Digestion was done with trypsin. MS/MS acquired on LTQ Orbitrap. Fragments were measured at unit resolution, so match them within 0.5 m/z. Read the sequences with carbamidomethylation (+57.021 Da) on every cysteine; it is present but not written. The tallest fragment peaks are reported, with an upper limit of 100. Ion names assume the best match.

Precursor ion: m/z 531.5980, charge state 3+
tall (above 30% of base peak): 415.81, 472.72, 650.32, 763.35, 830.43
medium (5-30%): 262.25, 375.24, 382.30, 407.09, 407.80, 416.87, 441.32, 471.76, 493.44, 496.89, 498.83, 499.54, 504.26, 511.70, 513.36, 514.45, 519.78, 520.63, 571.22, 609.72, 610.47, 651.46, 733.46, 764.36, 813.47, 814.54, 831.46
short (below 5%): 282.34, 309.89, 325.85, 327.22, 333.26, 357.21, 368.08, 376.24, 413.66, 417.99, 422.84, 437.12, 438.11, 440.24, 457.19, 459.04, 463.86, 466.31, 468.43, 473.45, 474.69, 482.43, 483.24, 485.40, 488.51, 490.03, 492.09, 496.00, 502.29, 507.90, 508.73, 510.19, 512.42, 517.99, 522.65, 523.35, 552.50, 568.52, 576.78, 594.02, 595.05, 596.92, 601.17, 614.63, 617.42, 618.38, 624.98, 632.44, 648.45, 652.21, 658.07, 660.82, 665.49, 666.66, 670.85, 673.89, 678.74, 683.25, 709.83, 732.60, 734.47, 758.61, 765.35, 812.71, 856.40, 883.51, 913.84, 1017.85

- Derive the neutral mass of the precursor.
  1591.772 Da, which is the difference m/z − 1.00728 multiplied by 3.

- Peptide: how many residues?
  13 residues long.

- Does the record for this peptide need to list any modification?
  Yes, the peptide is modified: phosphorylation on S3.

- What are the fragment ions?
  262.25,y2
333.26,b6-98^2
375.24,y3
376.24,y3+i
382.30,b6^2
415.81,y7^2
472.72,y8^2
504.26,y4
609.72,b10^2
617.42,b11-98^2
650.32,b5
651.46,b5+i
665.49,b6-98
733.46,y6
734.47,y6+i
763.35,b6
764.36,b6+i
830.43,y7
831.46,y7+i

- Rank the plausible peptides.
  RVS[Phospho]INLPDNEISR (confidence 0.99)

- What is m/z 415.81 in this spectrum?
  The peak at m/z 415.81 is the ion y7^2, which here means the last 7 residues (PDNEISR), charge 2+.

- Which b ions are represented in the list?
  b5, b6 and b10.